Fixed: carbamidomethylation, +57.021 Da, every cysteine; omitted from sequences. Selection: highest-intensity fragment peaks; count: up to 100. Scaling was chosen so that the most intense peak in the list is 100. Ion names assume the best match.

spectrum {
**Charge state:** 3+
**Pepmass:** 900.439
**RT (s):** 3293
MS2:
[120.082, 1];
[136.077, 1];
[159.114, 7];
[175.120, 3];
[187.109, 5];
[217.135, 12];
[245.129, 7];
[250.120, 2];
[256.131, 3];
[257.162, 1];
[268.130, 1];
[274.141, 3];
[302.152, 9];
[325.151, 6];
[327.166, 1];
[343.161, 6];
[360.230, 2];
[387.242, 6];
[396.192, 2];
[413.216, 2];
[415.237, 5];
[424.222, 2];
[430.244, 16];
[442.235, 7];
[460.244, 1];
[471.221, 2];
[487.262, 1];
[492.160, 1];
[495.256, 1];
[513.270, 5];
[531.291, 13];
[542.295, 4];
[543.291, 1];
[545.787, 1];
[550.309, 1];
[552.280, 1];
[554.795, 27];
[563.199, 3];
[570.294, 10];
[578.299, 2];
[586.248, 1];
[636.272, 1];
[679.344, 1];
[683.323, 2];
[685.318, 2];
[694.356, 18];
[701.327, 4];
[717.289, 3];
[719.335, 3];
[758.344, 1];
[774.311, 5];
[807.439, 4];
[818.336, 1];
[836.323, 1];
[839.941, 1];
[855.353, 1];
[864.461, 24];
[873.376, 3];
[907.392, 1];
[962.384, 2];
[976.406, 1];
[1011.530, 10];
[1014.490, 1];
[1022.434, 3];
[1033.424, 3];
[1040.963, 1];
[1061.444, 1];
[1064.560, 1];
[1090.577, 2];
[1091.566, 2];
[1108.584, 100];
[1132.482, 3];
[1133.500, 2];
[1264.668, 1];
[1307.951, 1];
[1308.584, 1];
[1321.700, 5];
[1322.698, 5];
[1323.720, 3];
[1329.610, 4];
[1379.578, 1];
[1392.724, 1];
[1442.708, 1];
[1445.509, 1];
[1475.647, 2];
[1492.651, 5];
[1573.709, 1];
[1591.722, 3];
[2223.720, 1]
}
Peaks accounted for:
- 175.12: y1 +R
- 430.24: y4 +PAS
- 531.29: y5 +T
- 694.36: y6 +Y
- 807.44: y7 +L
- 864.46: y8 +G
- 1011.53: y9 +F
- 1108.58: y10 +P
- 554.80: y10++
- 1264.67: y12 +GV
- 1321.70: y13 +G
- 1392.72: y14 +A
- 187.11: b2 +SV
- 274.14: b3 +S
- 460.24: b5 +SV
- 1022.43: b11
- 1492.65: b17
- 1591.72: b18 +V
- 413.22: y4-NH3
- 424.22: y8-NH3++
- 1090.58: y10-H2O
- 1091.57: y10-NH3
- 545.79: y10-H2O++
- 256.13: b3-H2O
- 343.16: b4-H2O
- 442.24: b5-H2O
- 513.27: b6-H2O
- 570.29: b7-H2O
- 701.33: b8-H2O
- 1573.71: b18-H2O
- 159.11: a2
- 217.14: internal-PF-CO
- 245.13: internal-PF
- 302.15: internal-PFG
- 415.24: internal-PFGL
- 471.22: internal-PSTAGG
- 578.30: internal-PFGLY
- 679.34: internal-PFGLYT
- 120.08: imm(F)
- 136.08: imm(Y)
- 1322.70: y13 isotope
Likeliest peptide: SVSSVAGMGMDPSTAGGVPFGLYTPASR
Match confidence: 99%
Mods: none
Monoisotopic mass: 2698.2731 Da
Explained intensity: 79%
Bonds covered: 16 of 27
Protein's organism: Homo sapiens

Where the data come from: The sample under study is from Homo sapiens. Proteolytic enzyme: trypsin. How were the ions fragmented? By HCD.